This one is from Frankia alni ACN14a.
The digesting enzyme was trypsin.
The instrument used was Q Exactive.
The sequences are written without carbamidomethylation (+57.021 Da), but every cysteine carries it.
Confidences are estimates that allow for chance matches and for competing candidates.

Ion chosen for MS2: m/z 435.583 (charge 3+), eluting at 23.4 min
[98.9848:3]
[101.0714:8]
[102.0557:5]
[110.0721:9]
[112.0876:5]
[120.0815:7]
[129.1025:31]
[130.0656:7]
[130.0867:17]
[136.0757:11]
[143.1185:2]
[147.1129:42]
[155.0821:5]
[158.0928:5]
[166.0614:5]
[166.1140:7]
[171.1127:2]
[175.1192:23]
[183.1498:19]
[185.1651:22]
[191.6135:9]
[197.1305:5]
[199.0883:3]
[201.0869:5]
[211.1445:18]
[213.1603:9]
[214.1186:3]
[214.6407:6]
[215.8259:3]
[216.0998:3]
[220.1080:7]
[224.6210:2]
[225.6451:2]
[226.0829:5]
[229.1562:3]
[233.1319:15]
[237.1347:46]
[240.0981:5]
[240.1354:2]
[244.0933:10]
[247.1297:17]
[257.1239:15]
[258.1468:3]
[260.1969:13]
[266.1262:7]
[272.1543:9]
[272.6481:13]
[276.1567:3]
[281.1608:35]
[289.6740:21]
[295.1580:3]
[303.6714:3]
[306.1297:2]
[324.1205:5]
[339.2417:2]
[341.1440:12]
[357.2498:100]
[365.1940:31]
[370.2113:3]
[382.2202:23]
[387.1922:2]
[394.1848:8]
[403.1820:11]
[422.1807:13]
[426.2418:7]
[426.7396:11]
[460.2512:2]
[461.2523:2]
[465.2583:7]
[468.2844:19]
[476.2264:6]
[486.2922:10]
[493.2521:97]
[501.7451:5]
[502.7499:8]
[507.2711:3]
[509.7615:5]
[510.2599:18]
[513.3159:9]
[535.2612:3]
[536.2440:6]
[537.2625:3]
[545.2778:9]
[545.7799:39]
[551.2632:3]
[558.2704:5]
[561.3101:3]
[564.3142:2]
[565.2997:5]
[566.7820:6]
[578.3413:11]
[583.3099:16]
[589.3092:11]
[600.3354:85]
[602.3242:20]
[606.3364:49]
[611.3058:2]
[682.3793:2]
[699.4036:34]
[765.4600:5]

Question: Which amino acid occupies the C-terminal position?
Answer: K, that is, lysine.

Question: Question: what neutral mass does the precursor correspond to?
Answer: It comes to 1303.727 Da, via (m/z − 1.00728) × 3.

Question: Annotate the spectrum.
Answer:
y1 147.1129
y2 260.1969
y3 357.2498
y4 486.2922
y5 600.3354
y6 699.4036
b2 237.1347
b3 365.1940
b4 493.2521
b4 2+ 247.1297
b5 606.3364
b5 2+ 303.6714
y1-H2O 129.1025
y1-NH3 130.0867
y3-H2O 339.2417
y4-H2O 468.2844
y5-NH3 583.3099
y6-NH3 682.3793
b4-NH3 476.2264
b5-NH3 589.3092
b5-NH3 2+ 295.1580
a4 465.2583
a5 578.3413
internal PL-CO 183.1498
internal LV-CO 185.1651
internal PL 211.1445
internal LV 213.1603
internal VN 214.1186
internal NE-CO 216.0998
internal NE-H2O 226.0829
internal NE 244.0933
internal QQ 257.1239
internal HQ 266.1262
internal NEP 341.1440
internal QQL 370.2113
internal HQQ 394.1848
internal HQQL 507.2711
Q immonium 101.0714
E immonium 102.0557
H immonium 110.0721

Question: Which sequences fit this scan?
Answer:
#1 VHQQLVNEPLK, probability 99%

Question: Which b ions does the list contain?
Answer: b2, b3, b4 and b5.

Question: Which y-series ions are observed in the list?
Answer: y1, y2, y3, y4, y5 and y6.

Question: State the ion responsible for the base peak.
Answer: The ion observed at m/z 357.2498 is y3. It represents the last 3 residues (PLK), charge 1+.